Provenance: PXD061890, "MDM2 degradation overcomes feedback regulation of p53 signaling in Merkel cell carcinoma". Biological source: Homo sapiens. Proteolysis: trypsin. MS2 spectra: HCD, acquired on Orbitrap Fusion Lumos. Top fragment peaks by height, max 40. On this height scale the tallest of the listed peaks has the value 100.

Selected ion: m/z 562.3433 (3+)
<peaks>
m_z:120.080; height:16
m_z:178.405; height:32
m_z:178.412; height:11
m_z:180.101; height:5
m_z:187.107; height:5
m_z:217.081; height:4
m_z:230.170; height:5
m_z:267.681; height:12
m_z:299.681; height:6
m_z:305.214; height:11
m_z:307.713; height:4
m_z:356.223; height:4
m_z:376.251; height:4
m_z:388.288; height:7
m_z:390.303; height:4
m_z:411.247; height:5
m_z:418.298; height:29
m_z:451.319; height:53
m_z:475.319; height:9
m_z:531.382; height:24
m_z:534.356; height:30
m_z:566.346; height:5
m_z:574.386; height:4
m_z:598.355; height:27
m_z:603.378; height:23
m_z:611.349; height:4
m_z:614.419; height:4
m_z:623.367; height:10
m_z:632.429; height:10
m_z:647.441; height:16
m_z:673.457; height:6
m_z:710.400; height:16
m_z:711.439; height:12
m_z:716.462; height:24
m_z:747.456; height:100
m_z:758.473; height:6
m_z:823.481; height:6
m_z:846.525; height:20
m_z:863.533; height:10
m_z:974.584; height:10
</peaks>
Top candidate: [+304.2071]-LLTDVQLM[+15.9949]K[+304.2071]
Confidence: 99%
Monoisotopic mass: 1684.0090 Da; Matched intensity: 64%; Bond coverage: 8 of 8; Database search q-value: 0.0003; From protein: Heat shock factor protein 1 (HSF1, Q00613); Protein's organism: Homo sapiens; Observed mass: 1684.008 Da
Interpreted peaks: [(217.08, "int. TD"), (267.68, "y2-CH4SO++"), (299.68, "y2++"), (305.21, "cleaved tag"), (356.22, "y3++"), (390.30, "a1+"), (418.30, "b1+"), (451.32, "y1+"), (531.38, "b2+"), (534.36, "y2-CH4SO+"), (598.36, "y2+"), (614.42, "b3-H2O+"), (632.43, "b3+"), (647.44, "y3-CH4SO+"), (711.44, "y3+"), (747.46, "b4+"), (846.53, "b5+"), (974.58, "b6+")]